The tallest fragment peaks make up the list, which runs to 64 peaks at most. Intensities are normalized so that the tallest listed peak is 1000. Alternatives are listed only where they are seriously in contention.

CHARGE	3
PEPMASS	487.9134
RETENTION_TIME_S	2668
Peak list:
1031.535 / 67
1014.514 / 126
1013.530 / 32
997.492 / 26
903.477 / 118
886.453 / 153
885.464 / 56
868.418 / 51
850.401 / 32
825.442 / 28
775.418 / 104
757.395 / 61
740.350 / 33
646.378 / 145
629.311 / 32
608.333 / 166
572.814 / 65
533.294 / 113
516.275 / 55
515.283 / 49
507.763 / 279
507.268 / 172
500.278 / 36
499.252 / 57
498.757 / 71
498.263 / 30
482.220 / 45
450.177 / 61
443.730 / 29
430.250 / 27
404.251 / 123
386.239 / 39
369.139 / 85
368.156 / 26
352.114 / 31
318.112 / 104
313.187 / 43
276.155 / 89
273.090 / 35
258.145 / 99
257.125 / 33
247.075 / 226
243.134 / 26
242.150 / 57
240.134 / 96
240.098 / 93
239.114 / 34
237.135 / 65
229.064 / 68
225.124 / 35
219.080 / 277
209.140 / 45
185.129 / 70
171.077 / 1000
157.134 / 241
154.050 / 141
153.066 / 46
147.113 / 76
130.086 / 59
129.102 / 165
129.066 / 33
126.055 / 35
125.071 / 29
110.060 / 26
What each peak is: y(1) +K (147.113), y(2) +E (276.155), y(3) +K (404.251), y(4) +E (533.294), y(5) +L (646.378), y(6) +E (775.418), y(7) +Q (903.477), y(8) +Q (1031.535), y(8)^2+ (516.275), y(9)^2+ +I (572.814), y(10)^2+ +A (608.333), b(2) +N(+0.98)M (247.075), b(3) +A (318.112), y(1)-H2O (129.102), y(1)-NH3 (130.086), y(2)-H2O (258.145), y(3)-H2O (386.239), y(4)-H2O (515.283), y(7)-H2O (885.464), y(7)-NH3 (886.453), y(7)-NH3^2+ (443.730), y(8)-H2O (1013.530), y(8)-NH3 (1014.514), y(8)-H2O^2+ (507.268), y(8)-NH3^2+ (507.763), b(2)-H2O (229.064), a(2) (219.080), int AI-CO (157.134), int AI (185.129), int EL-H2O (225.124), int IQ (242.150), int EL (243.134), int QQ (257.125), int AIQ (313.187), int IQQE (499.252)
Top hit: N(+0.98)MAIQQELEKEK (very high, 99%)
PTMs: deamidation on N1 | Precursor mass error: +0.2 ppm | Matched intensity: 61% | Protein: STAM-binding protein (STAMBP, O95630) | Location: 135-146 | Species: Homo sapiens | Observed mass: 1460.718 Da | Residues whose order the peaks leave open: N1-M2

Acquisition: organism=Homo sapiens. Digestion of the proteins employed trypsin. Fragmentation used: HCD.